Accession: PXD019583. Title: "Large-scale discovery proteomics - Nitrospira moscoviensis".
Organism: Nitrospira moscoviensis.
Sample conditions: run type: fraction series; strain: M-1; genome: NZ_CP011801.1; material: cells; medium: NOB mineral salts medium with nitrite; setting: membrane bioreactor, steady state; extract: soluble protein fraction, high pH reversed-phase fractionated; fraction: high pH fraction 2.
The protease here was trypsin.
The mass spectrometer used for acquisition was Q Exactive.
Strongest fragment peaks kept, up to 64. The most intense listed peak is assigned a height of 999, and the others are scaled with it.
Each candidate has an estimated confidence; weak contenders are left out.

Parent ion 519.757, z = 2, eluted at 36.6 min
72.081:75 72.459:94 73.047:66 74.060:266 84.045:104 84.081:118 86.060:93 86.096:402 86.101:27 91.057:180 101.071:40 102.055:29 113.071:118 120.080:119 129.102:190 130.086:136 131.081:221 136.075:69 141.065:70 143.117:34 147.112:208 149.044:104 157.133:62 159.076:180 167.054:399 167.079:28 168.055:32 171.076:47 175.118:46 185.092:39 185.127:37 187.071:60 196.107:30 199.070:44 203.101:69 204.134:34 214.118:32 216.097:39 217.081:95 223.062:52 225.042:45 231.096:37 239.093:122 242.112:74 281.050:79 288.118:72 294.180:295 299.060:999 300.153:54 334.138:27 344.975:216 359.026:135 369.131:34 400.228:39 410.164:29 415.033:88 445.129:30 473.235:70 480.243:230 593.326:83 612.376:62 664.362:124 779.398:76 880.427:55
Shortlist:
1. GTTDAIGEFK | almost certain, 99%
Mods: none
Source protein: Putative Ferredoxin-NADP(+) reductase (NITMOv2_2087, A0A0K2GCC5)
Species: Nitrospira moscoviensis
Order not shown by the fragments: G1-T2, T3-D4, G7-E8
Peak labels: 74.060 is imm(T), 84.045 is imm(E-H2O), 84.081 is imm(K-NH3), 86.096 is imm(L/I), 102.055 is imm(E), 120.080 is imm(F), 129.102 is y(1)-H2O, 130.086 is y(1)-NH3, 131.081 is a(2), 141.065 is b(2)-H2O, 147.112 is y(1), 159.076 is b(2), 242.112 is b(3)-H2O, 288.118 is int TDA, 294.180 is y(2), 300.153 is int DAI, 334.138 is int GEF, 480.243 is y(4), 593.326 is y(5), 664.362 is y(6)